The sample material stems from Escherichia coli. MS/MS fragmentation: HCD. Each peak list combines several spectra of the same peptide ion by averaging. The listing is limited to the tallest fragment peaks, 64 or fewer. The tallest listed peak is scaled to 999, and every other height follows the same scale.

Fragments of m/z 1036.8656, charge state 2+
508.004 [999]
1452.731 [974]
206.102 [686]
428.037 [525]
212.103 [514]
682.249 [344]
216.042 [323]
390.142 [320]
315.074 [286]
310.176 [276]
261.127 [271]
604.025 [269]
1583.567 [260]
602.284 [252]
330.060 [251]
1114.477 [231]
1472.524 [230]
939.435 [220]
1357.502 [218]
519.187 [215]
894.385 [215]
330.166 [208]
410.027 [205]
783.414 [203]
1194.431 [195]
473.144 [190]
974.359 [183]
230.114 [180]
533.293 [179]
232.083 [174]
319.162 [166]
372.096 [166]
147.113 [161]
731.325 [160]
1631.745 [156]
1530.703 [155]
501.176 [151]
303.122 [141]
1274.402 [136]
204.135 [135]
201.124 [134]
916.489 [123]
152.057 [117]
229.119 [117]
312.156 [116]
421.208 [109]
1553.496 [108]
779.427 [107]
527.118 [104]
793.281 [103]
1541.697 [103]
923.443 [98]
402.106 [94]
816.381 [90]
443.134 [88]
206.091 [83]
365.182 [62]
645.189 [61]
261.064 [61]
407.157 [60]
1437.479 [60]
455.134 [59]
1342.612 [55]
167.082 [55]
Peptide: ASAY(ph)QDYGYYEYEY(ph)K, 55% / ASAY(ph)QDY(ph)GYYEYEYK, 20% / ASAY(ph)QDYGYY(ph)EYEYK, 10% / ASAY(ph)QDYGY(ph)YEYEYK, 10%
Localization is not certain.
Protein: Tyrosine-protein kinase wzc (wzc, P76387)
Taxon: Escherichia coli
Ions assigned for the first candidate: 147.113 is y1 +K, 390.142 is y2 +Y(ph), 519.187 is y3 +E, 682.249 is y4 +Y, 974.359 is y6 +YE, 1194.431 is y8 +GY, 1357.502 is y9 +Y, 1472.524 is y10 +D, 230.114 is b3 +ASA, 473.144 is b4 +Y(ph), 501.176 is y3-H2O, 793.281 is y5-H2O, 1583.567 is y11-NH3, 212.103 is b3-H2O, 455.134 is b4-H2O, 402.106 is int. SAY(ph), 407.157 is int. QDY, 443.134 is int. AY(ph)Q, 216.042 is Imm-Y(ph)